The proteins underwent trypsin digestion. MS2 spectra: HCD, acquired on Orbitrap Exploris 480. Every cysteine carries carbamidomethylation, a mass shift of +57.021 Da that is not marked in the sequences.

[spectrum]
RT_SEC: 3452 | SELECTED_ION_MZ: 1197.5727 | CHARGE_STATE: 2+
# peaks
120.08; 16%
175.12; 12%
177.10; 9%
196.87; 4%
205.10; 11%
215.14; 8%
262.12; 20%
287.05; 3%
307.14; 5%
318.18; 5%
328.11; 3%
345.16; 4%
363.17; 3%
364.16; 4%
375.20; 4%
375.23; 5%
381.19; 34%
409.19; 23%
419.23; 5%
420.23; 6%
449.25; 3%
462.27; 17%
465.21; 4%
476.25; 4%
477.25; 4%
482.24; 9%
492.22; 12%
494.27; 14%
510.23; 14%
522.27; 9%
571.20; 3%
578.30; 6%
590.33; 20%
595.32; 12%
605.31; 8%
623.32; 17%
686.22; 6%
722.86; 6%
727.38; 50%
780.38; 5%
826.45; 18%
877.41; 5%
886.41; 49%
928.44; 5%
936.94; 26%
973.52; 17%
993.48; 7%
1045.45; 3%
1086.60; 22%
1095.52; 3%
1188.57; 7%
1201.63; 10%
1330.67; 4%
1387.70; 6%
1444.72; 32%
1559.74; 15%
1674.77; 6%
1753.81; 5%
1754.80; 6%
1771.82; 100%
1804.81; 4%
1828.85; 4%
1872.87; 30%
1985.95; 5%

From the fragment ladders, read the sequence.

Since the precursor at m/z 1197.5727 has charge 2+, its neutral mass is 2393.131 Da.

Stepping through the y ions from the C-terminus, beginning from water plus a proton (19.018):
y1 175.12: +156.10 = R
y3 375.23: +200.11 = tentatively L/I + S, or T + V, order unknown
y4 462.27: +87.04 = S
y5 590.33: +128.06 = Q
y6 727.38: +137.05 = H
y7 826.45: +99.07 = V
y8 973.52: +147.07 = F
y9 1086.60: +113.08 = L/I
y10 1201.63: +115.03 = D
y11 1330.67: +129.04 = E
y12 1387.70: +57.03 = G
y13 1444.72: +57.02 = G
y14 1559.74: +115.02 = D
y15 1674.77: +115.03 = D
y16 1771.82: +97.05 = P
y17 1872.87: +101.05 = T
y18 1985.95: +113.08 = L/I
Between the last y ion and the whole peptide (MH+): 408.19 = unidentified residues

The b series is read from the N-terminus and starts from a proton (1.007):
b2 205.10: +204.09 = tentatively F + G, order unknown
b3 262.12: +57.02 = G
b4 409.19: +147.07 = F
b5 522.27: +113.08 = L/I
b6 623.32: +101.05 = T
b(n) 1804.81: +1181.49 = unidentified residues

Combined: (204.09 Da)GFLTPDDGGEDLFVHQS(200.11 Da)R. These steps give only the mass of each gap. L stands for leucine or isoleucine, which have the same mass.

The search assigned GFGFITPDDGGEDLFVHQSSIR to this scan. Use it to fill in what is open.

- GF: calculated 204.090, observed 204.09
- SI: calculated 200.116, observed 200.11
Total: 2393.129 Da calculated, 2393.131 Da from the precursor.

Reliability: 0.99
Peaks accounted for:
| m/z | ion |
|---|---|
| 1771.82 | y(16) |
| 727.38 | y(6) |
| 886.41 | y(16)(2+) |
| 381.19 | a(4) |
| 1444.72 | y(13) |
| 1872.87 | y(17) |
| 936.94 | y(17)(2+) |
| 409.19 | b(4) |
| 1086.60 | y(9) |
| 590.33 | y(5) |
| 262.12 | b(3) |
| 826.45 | y(7) |
| 462.27 | y(4) |
| 623.32 | b(6) |
| 973.52 | y(8) |
| 120.08 | immonium F |
| 1559.74 | y(14) |
| 494.27 | a(5) |
| 595.32 | a(6) |
| 175.12 | y(1) |
| 205.10 | b(2) |
| 1201.63 | y(10) |
| 177.10 | a(2) |
| 522.27 | b(5) |
| 605.31 | b(6)-H2O |
| 215.14 | int(IT) |
| 1188.57 | parent-H2O(2+) |
| 993.48 | y(18)(2+) |
| 1754.80 | y(16)-NH3 |
| 722.86 | y(13)(2+) |
| 1387.70 | y(12) |
| 1674.77 | y(15) |
| 419.23 | int(GFIT) |
| 1753.81 | y(16)-H2O |
| 375.23 | y(3) |
| 780.38 | y(14)(2+) |
| 1985.95 | y(18) |
| 318.18 | int(GFI) |
| 877.41 | y(16)-H2O(2+) |
| 1804.81 | b(17) |
| 1330.67 | y(11) |
| 571.20 | int(PDDGGE) |
| 328.11 | int(PDD) |
| 1095.52 | y(20)(2+) |